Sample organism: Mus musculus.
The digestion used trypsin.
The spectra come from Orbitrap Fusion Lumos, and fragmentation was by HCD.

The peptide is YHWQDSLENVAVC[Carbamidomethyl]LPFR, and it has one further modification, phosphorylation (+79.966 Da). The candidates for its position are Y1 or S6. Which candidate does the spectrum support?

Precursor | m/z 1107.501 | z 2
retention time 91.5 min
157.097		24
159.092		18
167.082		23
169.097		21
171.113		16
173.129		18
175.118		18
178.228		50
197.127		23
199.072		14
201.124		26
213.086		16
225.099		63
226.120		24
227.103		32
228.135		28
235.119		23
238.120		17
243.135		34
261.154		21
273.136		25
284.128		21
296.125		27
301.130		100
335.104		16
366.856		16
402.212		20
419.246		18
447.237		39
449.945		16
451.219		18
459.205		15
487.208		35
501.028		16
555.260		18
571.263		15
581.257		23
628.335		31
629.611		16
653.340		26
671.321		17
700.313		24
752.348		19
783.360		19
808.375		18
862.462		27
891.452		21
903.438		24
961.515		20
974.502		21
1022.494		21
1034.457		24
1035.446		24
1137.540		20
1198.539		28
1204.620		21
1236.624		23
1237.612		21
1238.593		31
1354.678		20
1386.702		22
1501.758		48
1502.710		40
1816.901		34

It is on S6, making the peptide YHWQDS[Phospho]LENVAVC[Carbamidomethyl]LPFR. There is a fit between b2 at 301.130 and b3 at 487.208 and S6, and none between b2 at 301.130 and b3 at 487.208 and Y1.

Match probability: 99%
Fragment annotation:
y1: 175.118
y3: 419.246
y7: 862.462
y8: 961.515
y10: 1204.620
b2: 301.130
b3: 487.208
y3-NH3: 402.212
y12-H3PO4: 1386.702
y13-H3PO4: 1501.758
a2: 273.136
W immonium: 159.092